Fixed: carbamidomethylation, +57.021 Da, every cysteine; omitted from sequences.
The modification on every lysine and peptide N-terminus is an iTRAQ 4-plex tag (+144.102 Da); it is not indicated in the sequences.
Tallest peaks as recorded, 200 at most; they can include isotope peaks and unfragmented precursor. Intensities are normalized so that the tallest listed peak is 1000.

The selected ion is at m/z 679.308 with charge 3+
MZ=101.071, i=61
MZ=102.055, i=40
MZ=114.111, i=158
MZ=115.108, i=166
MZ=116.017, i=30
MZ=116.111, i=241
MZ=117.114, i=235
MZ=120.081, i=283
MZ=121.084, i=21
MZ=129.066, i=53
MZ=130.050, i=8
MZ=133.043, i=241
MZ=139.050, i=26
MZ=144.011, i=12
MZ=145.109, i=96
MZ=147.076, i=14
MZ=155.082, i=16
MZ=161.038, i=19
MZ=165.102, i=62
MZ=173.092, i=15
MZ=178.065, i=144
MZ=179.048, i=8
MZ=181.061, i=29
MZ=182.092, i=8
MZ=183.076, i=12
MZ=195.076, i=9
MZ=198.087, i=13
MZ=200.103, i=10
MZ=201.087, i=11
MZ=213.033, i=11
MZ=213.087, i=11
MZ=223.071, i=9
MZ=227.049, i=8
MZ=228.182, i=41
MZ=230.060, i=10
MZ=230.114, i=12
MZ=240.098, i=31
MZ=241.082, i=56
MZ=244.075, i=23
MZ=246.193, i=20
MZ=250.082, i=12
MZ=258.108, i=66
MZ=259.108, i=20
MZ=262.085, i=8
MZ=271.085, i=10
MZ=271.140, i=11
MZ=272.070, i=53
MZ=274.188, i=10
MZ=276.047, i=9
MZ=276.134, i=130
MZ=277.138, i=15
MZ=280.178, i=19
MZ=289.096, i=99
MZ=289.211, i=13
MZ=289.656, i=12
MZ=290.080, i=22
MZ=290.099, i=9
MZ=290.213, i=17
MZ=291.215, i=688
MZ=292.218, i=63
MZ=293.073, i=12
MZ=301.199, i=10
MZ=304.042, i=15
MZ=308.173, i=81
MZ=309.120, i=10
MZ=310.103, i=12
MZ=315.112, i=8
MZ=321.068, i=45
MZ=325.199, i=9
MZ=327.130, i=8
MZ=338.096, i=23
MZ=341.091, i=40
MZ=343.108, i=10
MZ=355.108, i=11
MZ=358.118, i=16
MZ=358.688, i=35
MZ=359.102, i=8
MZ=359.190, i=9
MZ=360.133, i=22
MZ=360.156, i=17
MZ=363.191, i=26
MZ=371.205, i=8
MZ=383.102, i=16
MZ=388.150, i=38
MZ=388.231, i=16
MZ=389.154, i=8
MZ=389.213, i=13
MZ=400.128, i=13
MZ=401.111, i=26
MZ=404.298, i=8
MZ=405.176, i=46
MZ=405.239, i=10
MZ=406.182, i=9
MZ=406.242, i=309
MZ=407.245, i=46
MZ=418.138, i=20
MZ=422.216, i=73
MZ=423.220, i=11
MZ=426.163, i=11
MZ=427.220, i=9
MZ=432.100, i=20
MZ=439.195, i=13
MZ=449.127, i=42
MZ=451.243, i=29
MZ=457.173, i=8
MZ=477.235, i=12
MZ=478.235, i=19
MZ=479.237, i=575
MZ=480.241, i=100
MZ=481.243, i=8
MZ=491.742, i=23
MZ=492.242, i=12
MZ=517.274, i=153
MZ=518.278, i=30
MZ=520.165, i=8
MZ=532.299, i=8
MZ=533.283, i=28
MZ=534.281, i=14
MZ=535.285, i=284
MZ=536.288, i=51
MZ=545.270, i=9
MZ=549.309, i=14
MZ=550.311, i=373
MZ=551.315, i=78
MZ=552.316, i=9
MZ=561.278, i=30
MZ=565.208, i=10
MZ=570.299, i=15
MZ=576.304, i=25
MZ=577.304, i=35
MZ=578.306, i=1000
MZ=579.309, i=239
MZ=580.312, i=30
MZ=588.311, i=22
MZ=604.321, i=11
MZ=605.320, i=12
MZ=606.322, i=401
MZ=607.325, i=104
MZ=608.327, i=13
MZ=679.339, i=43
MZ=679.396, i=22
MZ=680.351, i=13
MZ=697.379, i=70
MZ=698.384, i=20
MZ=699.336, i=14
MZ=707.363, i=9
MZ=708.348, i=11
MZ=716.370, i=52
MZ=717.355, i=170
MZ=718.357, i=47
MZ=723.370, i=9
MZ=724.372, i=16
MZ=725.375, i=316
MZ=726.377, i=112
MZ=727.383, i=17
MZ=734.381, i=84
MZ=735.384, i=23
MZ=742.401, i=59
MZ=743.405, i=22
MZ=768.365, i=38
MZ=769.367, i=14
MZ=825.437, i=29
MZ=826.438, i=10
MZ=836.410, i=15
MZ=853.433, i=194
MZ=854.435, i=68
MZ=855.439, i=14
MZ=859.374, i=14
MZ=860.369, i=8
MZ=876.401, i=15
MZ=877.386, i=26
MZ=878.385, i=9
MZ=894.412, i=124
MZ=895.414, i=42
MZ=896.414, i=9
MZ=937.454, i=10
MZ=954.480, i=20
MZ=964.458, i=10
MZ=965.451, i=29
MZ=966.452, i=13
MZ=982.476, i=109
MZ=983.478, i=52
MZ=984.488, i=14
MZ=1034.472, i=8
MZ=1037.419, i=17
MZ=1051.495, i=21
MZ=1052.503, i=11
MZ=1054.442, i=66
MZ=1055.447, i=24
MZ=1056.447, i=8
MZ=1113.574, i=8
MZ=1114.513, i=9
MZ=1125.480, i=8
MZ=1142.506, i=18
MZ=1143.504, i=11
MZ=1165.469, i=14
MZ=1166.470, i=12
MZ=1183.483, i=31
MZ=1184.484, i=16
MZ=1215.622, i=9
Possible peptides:
#1 YNGVFQECCQAEDK, confident, 99%
Modifications: only the fixed ones
Formula: C80[13C]6H130N22[15N]2O29S2
Theoretical neutral mass: 2034.9019 Da
Bonds covered: 13 of 13
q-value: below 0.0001
Observed mass: 2034.902 Da
Identified fragments: 578.306 [b4]; 291.215 [y1]; 479.237 [b3]; 606.322 [y4]; 550.311 [a4]; 725.375 [b5]; 406.242 [y2]; 535.285 [y3]; 120.081 [imm F]; 133.043 [imm C(cam)]; 116.111 [reporter ion]; 579.309 [b4+i]; 117.114 [reporter ion]; 853.433 [b6]; 717.355 [y5-NH3]; 115.108 [reporter ion]; 114.111 [reporter ion]; 517.274 [y3-H2O]; 276.134 [internal FQ]; 894.412 [y6]; 726.377 [b5+i]; 982.476 [b7]; 607.325 [y4+i]; 480.241 [b3+i]; 289.096 [internal CQ]; 145.109 [intact tag]; 734.381 [y5]; 308.173 [b1]; 551.315 [a4+i]; 422.216 [b2]; 697.379 [a5]; 854.435 [b6+i]; 1054.442 [y7]; 258.108 [internal QE]; 292.218 [y1+i]; 101.071 [imm Q]; 272.070 [internal EC-H2O]; 716.370 [y5-H2O]; 983.478 [b7+i]; 536.288 [y3+i]; 718.357 [y5-NH3+i]; 407.245 [y2+i]; 405.176 [internal FQE]; 321.068 [internal CC]; 449.127 [internal CCQ]; 895.414 [y6+i]; 102.055 [imm E]; 358.688 [y5-H2O^2]; 240.098 [internal QE-H2O]; 1183.483 [y8]; 518.278 [y3-H2O+i]; 561.278 [b4-NH3]; 580.312 [b4+2i]; 965.451 [b7-NH3]; 451.243 [a3]; 825.437 [a6]; 877.386 [y6-NH3]; 1055.447 [y7+i]; 735.384 [y5+i]; 360.133 [internal CQA]; 290.080 [internal EC]; 588.311 [y4-H2O]; 121.084 [imm F+i]; 418.138 [internal QEC]; 698.384 [a5+i]; 954.480 [a7]; 280.178 [a1]; 1142.506 [b8]; 727.383 [b5+2i]; 1037.419 [y7-NH3]; 1184.484 [y8+i]; 388.231 [y2-H2O]; 277.138 [internal FQ+i]; 876.401 [y6-H2O]; 836.410 [b6-NH3]; 173.092 [internal AE-CO]; 1165.469 [y8-H2O]; 855.439 [b6+2i]; 984.488 [b7+2i]; 400.128 [internal QEC-H2O]; 389.213 [y2-NH3]; 966.452 [b7-NH3+i]; 439.195 [y6-NH3^2]; 608.327 [y4+2i]; 293.073 [internal CC-CO]; 183.076 [internal AE-H2O]; 230.114 [internal QE-CO]; 1166.470 [y8-H2O+i]; 423.220 [b2+i]; 271.140 [internal NGV]; 708.348 [b5-NH3]; 201.087 [internal AE]; 1143.504 [b8+i]; 826.438 [a6+i]; 274.188 [y1-NH3]; 964.458 [b7-H2O]; 200.103 [internal QA]; 565.208 [internal FQEC]; 406.182 [internal FQE+i]; 878.385 [y6-NH3+i]; 359.190 [y5-H2O^2+i]; 896.414 [y6+2i]; 707.363 [b5-H2O]; 1114.513 [a8]; 552.316 [a4+2i]; 1056.447 [y7+2i]; 520.165 [internal CCQA]; 1125.480 [b8-NH3]; 262.085 [internal EC-CO]; 481.243 [b3+2i]

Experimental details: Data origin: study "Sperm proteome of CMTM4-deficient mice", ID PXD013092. The sample under study is from Mus musculus. Recorded for this sample: material: sperm; itraq mix: Cmtm4 knockout and wild type. The peptides come from proteins digested with trypsin. These spectra were measured on Q Exactive.